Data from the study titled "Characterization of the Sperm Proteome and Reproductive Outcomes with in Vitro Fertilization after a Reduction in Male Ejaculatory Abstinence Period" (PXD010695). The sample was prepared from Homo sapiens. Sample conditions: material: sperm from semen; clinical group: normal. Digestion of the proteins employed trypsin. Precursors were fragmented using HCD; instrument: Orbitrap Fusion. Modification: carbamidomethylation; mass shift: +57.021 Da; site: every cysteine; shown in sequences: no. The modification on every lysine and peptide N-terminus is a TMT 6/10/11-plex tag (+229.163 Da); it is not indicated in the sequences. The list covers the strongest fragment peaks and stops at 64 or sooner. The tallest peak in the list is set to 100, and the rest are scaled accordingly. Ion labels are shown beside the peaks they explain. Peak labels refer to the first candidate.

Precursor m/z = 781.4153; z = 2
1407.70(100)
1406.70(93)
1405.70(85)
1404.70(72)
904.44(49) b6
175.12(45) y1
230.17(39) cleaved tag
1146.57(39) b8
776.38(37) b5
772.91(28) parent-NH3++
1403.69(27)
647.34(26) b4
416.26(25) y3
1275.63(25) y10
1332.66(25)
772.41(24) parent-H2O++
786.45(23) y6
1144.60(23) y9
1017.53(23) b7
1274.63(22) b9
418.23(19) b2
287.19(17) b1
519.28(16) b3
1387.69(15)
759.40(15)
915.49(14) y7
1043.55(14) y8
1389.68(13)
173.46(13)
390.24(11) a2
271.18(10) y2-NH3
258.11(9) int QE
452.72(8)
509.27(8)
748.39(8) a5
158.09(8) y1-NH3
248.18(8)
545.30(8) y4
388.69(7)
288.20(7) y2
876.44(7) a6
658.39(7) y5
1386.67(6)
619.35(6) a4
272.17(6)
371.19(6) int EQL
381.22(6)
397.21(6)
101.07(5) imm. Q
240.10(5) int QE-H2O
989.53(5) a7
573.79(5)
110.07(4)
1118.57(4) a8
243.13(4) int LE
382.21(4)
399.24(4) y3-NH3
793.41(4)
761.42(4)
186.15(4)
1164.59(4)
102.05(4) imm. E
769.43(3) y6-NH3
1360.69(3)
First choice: GMTQEQLEQIR, near certain
Calculated mass: 1560.8133 Da; Precursor error: +1.8 ppm; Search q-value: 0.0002; Measured neutral mass: 1560.816 Da